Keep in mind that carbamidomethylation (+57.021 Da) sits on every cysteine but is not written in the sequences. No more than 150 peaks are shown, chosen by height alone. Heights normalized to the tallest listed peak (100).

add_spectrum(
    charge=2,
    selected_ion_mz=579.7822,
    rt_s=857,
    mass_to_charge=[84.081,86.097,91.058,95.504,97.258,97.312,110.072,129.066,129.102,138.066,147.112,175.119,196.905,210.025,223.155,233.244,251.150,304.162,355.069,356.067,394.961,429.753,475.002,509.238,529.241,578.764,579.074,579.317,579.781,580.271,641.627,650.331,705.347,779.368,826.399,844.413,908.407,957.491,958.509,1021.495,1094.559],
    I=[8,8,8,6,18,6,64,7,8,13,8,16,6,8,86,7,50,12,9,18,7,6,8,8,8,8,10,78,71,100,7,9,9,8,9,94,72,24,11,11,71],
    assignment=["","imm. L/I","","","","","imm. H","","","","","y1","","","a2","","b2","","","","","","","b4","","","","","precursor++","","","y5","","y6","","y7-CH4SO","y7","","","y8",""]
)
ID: HIEELQSM[+15.9949]R
Confidence in the match: almost certain
PTMs: oxidation on M8
Formula: C47H79N15O17S
Calculated mass: 1157.5499 Da
Precursor mass error: -0.1 ppm
Backbone bonds with an ion: 5 of 8
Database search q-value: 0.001
Neutral mass: 1157.550 Da
Residues whose order the peaks leave open: L5-M8

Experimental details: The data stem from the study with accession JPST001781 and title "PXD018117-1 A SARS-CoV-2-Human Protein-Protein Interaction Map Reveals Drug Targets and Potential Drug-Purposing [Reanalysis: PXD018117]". enzyme=trypsin. MS/MS acquired on Q Exactive Plus.